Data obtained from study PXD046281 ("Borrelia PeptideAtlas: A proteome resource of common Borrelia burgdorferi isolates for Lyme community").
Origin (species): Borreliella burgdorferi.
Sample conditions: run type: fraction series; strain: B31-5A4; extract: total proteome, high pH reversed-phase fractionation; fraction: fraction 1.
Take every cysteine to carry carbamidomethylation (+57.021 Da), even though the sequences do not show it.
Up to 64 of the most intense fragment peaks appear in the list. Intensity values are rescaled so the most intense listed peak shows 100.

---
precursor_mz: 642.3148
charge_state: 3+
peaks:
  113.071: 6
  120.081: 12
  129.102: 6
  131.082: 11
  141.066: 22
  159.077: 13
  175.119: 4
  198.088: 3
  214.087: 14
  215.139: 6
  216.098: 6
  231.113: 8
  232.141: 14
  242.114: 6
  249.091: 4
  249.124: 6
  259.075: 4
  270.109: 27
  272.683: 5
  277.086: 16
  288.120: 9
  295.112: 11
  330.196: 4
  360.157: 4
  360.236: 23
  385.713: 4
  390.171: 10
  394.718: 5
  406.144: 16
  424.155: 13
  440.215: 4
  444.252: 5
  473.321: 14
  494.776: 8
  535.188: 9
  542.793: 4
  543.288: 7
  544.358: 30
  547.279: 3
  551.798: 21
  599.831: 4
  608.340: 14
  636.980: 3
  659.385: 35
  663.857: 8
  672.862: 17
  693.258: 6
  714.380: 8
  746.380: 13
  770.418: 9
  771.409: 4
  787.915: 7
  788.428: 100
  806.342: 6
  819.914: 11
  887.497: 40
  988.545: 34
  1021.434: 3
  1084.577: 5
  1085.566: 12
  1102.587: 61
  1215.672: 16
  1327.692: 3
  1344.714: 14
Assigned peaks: no assignments
First choice: not identified